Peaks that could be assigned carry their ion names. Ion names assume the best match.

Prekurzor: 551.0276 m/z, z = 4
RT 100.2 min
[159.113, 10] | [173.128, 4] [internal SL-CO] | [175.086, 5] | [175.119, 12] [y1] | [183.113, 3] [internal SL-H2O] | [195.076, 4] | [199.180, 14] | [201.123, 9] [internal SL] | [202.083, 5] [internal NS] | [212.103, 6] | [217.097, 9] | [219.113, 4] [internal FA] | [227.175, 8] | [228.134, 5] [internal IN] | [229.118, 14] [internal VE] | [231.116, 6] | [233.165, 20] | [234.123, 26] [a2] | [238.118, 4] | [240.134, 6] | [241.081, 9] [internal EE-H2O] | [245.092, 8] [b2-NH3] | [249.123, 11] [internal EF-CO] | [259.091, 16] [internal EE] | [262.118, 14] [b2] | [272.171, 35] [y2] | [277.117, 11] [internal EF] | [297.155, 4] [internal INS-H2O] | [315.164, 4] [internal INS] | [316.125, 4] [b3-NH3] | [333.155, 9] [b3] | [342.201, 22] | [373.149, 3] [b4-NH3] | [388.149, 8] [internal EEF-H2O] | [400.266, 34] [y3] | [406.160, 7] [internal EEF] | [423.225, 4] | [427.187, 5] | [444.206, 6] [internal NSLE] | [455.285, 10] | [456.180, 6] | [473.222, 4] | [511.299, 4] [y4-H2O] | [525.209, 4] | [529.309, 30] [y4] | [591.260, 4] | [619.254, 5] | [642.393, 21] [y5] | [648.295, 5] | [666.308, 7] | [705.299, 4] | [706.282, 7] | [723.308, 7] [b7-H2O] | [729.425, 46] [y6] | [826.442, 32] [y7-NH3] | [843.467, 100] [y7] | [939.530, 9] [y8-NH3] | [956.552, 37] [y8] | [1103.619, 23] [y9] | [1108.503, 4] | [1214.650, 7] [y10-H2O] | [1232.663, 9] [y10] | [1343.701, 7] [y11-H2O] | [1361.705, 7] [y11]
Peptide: NFAGTYSVEEFINSLEKPR [firm, 99%]
Mods: none; Chemical formula: C99H149N25O32; Calculated mass: 2200.0800 Da; Bonds covered: 13 of 18; From protein: 6-phosphogluconate dehydrogenase, decarboxylating (gnd, A0A0B6AER6); Residues: 51-69; Species: Priestia megaterium; Measured neutral mass: 2200.081 Da

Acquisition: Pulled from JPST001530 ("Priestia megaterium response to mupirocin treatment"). Sampled organism(s): Priestia megaterium NBRC 15308 = ATCC 14581. The study examines the expression of two isoleucyl-tRNA synthetase genes (ileS1, constitutive; ileS2, stress-induced and conferring mupirocin resistance) in Priestia megaterium. Cells were grown under control conditions and with mupirocin, and their proteomes were analysed. Sample conditions: strain: NBRC 15308 (ATCC 14581). Digestion enzyme: trypsin. Instrument: Q Exactive.